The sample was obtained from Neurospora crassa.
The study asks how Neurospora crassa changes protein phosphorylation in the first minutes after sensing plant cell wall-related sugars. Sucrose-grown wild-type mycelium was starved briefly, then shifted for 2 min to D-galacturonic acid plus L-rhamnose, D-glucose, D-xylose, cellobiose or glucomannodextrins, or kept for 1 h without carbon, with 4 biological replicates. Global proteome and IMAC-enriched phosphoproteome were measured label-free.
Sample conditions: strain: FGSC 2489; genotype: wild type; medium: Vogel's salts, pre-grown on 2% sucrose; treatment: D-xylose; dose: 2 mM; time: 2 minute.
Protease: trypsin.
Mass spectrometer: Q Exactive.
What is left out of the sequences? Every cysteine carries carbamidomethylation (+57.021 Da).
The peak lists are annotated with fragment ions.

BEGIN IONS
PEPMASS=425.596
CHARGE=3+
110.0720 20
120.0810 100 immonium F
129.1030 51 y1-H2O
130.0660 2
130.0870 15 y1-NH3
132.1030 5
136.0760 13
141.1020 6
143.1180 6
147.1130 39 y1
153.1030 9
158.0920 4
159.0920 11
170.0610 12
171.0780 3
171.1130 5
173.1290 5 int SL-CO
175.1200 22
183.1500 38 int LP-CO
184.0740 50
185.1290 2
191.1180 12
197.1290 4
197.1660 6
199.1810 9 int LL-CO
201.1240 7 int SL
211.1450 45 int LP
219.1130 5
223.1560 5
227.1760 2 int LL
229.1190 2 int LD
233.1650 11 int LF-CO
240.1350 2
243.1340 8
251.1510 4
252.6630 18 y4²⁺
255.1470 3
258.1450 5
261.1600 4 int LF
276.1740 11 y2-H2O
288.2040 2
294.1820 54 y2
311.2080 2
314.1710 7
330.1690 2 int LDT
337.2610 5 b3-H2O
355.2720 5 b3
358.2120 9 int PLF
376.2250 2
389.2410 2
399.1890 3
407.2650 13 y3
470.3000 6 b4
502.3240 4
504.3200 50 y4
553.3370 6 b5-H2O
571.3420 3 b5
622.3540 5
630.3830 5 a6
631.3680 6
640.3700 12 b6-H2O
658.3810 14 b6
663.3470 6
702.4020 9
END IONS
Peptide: KLLDTSLPLFK, 99%
Calculated monoisotopic mass: 1273.7646 Da; Bonds covered: 8 of 10; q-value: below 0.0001; Protein's organism: Neurospora crassa; Measured neutral mass: 1273.766 Da